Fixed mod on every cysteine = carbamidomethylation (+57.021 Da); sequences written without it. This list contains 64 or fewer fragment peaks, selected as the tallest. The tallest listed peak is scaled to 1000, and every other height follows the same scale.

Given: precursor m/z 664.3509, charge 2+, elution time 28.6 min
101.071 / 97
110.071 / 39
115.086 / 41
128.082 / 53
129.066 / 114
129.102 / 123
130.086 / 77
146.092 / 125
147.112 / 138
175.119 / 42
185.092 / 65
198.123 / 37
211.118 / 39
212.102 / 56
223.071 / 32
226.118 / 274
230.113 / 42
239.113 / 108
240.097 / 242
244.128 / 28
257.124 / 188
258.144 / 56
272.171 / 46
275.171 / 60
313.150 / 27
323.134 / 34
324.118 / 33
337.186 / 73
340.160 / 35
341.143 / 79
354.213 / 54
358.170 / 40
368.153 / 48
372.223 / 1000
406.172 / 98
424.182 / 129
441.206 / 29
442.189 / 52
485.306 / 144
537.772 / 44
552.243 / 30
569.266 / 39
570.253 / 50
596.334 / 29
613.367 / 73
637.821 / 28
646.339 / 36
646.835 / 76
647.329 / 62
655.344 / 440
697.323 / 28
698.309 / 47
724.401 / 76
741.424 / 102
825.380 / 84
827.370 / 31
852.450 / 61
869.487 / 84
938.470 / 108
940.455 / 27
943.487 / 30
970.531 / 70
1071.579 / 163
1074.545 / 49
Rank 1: QQTTQQQLPQK
How sure: 99%
Modified residues: none | Precursor error: -1.5 ppm | Bonds covered: 9 of 10 | Protein match: Splicing factor 3A subunit 1 (SF3A1, Q15459) | Protein positions: 121-131 | Organism: Homo sapiens | Stretches of unproven order: none
Explained peaks:
101.071 / 97 = a1
110.071 / 39 = unknown
115.086 / 41 = unknown
128.082 / 53 = unknown
129.066 / 114 = unknown
129.102 / 123 = y1-H2O
130.086 / 77 = y1-NH3
146.092 / 125 = unknown
147.112 / 138 = y1
175.119 / 42 = unknown
185.092 / 65 = unknown
198.123 / 37 = int. PQ-CO
211.118 / 39 = unknown
212.102 / 56 = int. QT-H2O
223.071 / 32 = unknown
226.118 / 274 = int. PQ
230.113 / 42 = int. QT
239.113 / 108 = b2-H2O
240.097 / 242 = b2-NH3
244.128 / 28 = unknown
257.124 / 188 = b2
258.144 / 56 = y2-NH3
272.171 / 46 = unknown
275.171 / 60 = y2
313.150 / 27 = unknown
323.134 / 34 = unknown
324.118 / 33 = unknown
337.186 / 73 = unknown
340.160 / 35 = b3-H2O
341.143 / 79 = b3-NH3
354.213 / 54 = y3-H2O
358.170 / 40 = b3
368.153 / 48 = unknown
372.223 / 1000 = y3
406.172 / 98 = unknown
424.182 / 129 = unknown
441.206 / 29 = b4-H2O
442.189 / 52 = b4-NH3
485.306 / 144 = y4
537.772 / 44 = unknown
552.243 / 30 = unknown
569.266 / 39 = b5-H2O
570.253 / 50 = b5-NH3
596.334 / 29 = y5-NH3
613.367 / 73 = y5
637.821 / 28 = unknown
646.339 / 36 = unknown
646.835 / 76 = unknown
647.329 / 62 = unknown
655.344 / 440 = prec-H2O²⁺
697.323 / 28 = b6-H2O
698.309 / 47 = b6-NH3
724.401 / 76 = y6-NH3
741.424 / 102 = y6
825.380 / 84 = b7-H2O
827.370 / 31 = unknown
852.450 / 61 = y7-NH3
869.487 / 84 = y7
938.470 / 108 = b8-H2O
940.455 / 27 = unknown
943.487 / 30 = unknown
970.531 / 70 = y8
1071.579 / 163 = y9
1074.545 / 49 = unknown

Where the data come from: The material is from Homo sapiens. The sample: strain: K562; treatment: none (nuclear proteome); extract: nuclear extract, FASP digest; method: label-free, UPS2 spike-in. Fragmentation was carried out by HCD.